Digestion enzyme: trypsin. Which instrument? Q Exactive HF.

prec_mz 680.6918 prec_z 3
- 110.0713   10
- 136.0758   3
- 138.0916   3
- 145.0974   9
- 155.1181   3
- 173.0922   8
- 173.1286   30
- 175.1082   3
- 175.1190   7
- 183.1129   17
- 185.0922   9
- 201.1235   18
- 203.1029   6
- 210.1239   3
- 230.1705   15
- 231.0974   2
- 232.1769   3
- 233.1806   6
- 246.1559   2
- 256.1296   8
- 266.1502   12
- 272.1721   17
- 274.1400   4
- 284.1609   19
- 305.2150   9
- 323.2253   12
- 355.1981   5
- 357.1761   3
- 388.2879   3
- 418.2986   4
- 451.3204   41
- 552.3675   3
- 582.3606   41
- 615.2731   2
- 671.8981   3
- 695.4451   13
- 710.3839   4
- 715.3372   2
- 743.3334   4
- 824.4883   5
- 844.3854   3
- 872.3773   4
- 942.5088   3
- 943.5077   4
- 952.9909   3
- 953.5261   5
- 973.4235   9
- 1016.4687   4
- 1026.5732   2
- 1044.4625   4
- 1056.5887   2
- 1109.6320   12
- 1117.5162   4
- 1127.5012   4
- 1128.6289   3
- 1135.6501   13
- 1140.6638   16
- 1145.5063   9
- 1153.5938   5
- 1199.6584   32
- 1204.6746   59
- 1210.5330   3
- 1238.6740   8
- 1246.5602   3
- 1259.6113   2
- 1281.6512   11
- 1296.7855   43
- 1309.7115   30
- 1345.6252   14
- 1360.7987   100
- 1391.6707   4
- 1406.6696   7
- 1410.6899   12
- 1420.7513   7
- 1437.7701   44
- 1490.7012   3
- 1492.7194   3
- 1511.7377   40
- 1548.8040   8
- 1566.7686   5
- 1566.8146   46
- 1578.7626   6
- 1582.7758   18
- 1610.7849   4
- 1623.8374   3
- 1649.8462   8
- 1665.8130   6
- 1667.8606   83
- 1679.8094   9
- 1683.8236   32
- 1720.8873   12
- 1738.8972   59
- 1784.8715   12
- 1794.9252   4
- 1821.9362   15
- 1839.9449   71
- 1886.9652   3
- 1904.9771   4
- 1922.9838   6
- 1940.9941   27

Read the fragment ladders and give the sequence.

A precursor at m/z 680.6918 with charge 3+ means a neutral mass of 2039.054 Da.

We read the y series from the C-terminus, starting from water plus a proton (19.018):
y1 451.3204: +432.3026 = K(+304.21)
y2 582.3606: +131.0402 = M
y3 695.4451: +113.0845 = L/I
y4 824.4883: +129.0432 = E
y5 953.5261: +129.0378 = E
y6 1109.6320: +156.1059 = R
y7 1238.6740: +129.0420 = E
y8 1309.7115: +71.0375 = A
y9 1437.7701: +128.0586 = Q
y10 1566.8146: +129.0445 = E
y11 1667.8606: +101.0460 = T
y12 1738.8972: +71.0366 = A
y13 1839.9449: +101.0477 = T
y14 1940.9941: +101.0492 = T
Delta mass, final y ion to intact peptide (MH+): 99.07 = V

Start at 1.007 (a proton) and follow the b series from the N-terminus:
b2 201.1235: +200.1162 = a gap, perhaps L/I + S, or T + V
b? 1345.6252: +1144.5017 = an unassigned stretch
Delta mass, final b ion to full peptide (MH+ minus water): 676.43 = an unassigned stretch

With a calculated mass of 2039.053 Da, VTTATEQAEREEIMK[TMTpro] is the matched peptide. The mass differences alone cannot distinguish L from I.

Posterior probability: 0.99
Fragment matches: 451.3204 is y1, 582.3606 is y2, 695.4451 is y3, 824.4883 is y4, 953.5261 is y5, 1109.6320 is y6, 1238.6740 is y7, 1309.7115 is y8, 1437.7701 is y9, 1566.8146 is y10, 1667.8606 is y11, 1738.8972 is y12, 1839.9449 is y13, 1940.9941 is y14, 201.1235 is b2, 1345.6252 is b12, 1420.7513 is y9-NH3, 710.3839 is y9-H2O(2+), 1548.8040 is y10-H2O, 1649.8462 is y11-H2O, 1720.8873 is y12-H2O, 1821.9362 is y13-H2O, 1922.9838 is y14-H2O, 183.1129 is b2-H2O, 284.1609 is b3-H2O, 355.1981 is b4-H2O, 173.1286 is a2, 145.0974 is int. TA-CO, 173.0922 is int. TA, 175.1082 is int. TT-CO, 185.0922 is int. TT-H2O, 203.1029 is int. TT, 231.0974 is int. TE, 256.1296 is int. TTA-H2O, 274.1400 is int. TTA, 305.2150 is whole tag